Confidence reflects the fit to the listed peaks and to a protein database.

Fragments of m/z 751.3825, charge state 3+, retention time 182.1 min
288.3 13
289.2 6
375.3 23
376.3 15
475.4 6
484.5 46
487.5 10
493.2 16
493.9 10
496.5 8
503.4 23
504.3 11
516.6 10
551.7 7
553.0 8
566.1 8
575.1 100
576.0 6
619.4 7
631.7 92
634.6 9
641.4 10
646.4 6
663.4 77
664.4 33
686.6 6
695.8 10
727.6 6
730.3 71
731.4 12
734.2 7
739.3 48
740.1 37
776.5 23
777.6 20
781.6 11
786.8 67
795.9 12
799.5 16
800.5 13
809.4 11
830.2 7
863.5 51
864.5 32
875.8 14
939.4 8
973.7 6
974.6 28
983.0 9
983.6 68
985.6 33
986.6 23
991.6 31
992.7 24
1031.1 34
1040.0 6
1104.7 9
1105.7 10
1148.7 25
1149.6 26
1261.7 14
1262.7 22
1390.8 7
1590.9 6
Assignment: (tmt)-NPAEGTWYIQSLC(cam)QSLR (near certain, 99%)
Elemental formula: C96[13C]4H155N26[15N]O30S | Precursor error: -0.1 ppm | Explained intensity: 66% | Bond coverage: 11 of 16 | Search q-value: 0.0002 | Residues whose order the peaks leave open: N1-E4, G5-T6, L16-R17
Fragment annotation: 288.3 -> y(2)+; 375.3 -> y(3)+; 503.4 -> y(4)+; 663.4 -> y(5)+; 776.5 -> y(6)+; 863.5 -> y(7)+; 991.6 -> y(8)+; 496.5 -> y(8)++; 1104.7 -> y(9)+; 553.0 -> y(9)++; 634.6 -> y(10)++; 727.6 -> y(11)++; 641.4 -> b(4)+; 799.5 -> b(6)+; 985.6 -> b(7)+; 1148.7 -> b(8)+; 575.1 -> b(8)++; 1261.7 -> b(9)+; 631.7 -> b(9)++; 695.8 -> b(10)++; 739.3 -> b(11)++; 795.9 -> b(12)++; 875.8 -> b(13)++; 939.4 -> b(14)++; 983.0 -> b(15)++; 646.4 -> y(5)-NH3+; 487.5 -> y(8)-H2O++; 781.6 -> b(6)-H2O+; 566.1 -> b(8)-H2O++; 686.6 -> b(10)-H2O++; 730.3 -> b(11)-H2O++; 484.5 -> a(3)+; 664.4 -> y(5)+ isotope; 864.5 -> y(7)+ isotope; 986.6 -> b(7)+ isotope; 992.7 -> y(8)+ isotope

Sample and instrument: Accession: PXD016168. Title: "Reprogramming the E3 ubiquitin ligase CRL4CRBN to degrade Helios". Sample: Homo sapiens. Experimental condition: run type: fraction series; strain: Jurkat; material: cells; health: T-cell acute lymphoblastic leukemia cell line; time: 4 hours; tmt channels: vehicle (DMSO) x3, ALV1 1 µM, ALV2 1 µM; fraction: 18. The protease here was trypsin. MS/MS on Orbitrap Fusion Lumos, fragmentation by CID. Fragment masses are of low resolution, good to about 0.5 m/z.